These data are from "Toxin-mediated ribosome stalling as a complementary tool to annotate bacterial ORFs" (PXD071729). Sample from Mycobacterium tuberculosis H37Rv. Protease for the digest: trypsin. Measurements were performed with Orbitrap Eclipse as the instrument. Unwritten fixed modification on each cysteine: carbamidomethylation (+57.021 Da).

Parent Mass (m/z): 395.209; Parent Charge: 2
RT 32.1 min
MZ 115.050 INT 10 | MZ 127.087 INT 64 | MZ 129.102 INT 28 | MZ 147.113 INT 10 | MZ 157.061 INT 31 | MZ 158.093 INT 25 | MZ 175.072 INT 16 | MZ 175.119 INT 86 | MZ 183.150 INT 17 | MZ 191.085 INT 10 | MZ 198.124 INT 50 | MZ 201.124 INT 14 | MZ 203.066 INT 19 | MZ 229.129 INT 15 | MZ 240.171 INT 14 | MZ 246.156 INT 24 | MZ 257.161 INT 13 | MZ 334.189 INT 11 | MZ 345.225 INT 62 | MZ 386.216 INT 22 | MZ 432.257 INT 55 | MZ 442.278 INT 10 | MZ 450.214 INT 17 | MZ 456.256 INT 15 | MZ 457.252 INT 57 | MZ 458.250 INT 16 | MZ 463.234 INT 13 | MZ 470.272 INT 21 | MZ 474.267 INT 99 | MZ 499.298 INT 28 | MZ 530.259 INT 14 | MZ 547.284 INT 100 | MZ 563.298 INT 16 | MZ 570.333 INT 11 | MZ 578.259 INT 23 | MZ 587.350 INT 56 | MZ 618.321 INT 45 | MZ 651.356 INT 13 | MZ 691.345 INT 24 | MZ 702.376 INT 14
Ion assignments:
ion	m/z
y1	175.119
y3	345.225
y4	474.267
y5	587.350
y6	702.376
b2	203.066
y1-NH3	158.093
y2-NH3	257.161
y4-H2O	456.256
a2	175.072
Rank 1: SDIEAVR
Estimated confidence: secure, 99%
Alternatives: none
Mods: none
Monoisotopic mass: 788.4028 Da
Cleavages seen: 5 of 6
Protein: Deoxyribose-phosphate aldolase (deoC, P9WP03)
Observed mass: 788.403 Da
Order taken from the database: A5-V6